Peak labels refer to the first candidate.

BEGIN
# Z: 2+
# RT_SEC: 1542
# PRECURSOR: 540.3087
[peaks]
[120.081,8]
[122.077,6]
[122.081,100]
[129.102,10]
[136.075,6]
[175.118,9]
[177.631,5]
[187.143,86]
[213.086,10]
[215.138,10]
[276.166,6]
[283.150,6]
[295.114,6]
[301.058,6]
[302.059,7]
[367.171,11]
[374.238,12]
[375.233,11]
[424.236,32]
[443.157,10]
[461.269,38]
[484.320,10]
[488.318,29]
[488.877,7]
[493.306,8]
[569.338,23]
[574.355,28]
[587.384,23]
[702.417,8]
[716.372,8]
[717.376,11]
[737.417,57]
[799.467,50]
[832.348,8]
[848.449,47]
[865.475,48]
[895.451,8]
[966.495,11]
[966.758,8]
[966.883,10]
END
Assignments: 374.238 (y3) | 461.269 (y4) | 574.355 (y5) | 737.417 (y6) | 865.475 (y7) | 215.138 (b2) | 129.102 (y1-H2O) | 848.449 (y7-NH3) | 424.236 (y7-H2O²⁺) | 187.143 (a2) | 136.075 (imm. Y)
Sequence: TLQYLSNIK
ID confidence: 99%
Error: +0.5 ppm
Matched intensity: 47%
Backbone bonds with an ion: 5 of 8
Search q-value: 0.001
Source protein: Uncharacterized protein (SS50377_16312, V6LI58)
Observed mass: 1078.603 Da

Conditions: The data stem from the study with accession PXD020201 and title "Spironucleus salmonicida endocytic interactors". The specimen is from Spironucleus salmonicida. Conditions of this sample: extract: native anti-HA co-immunoprecipitation eluate. Proteolysis was carried out with trypsin. Instrument = Orbitrap Fusion Lumos.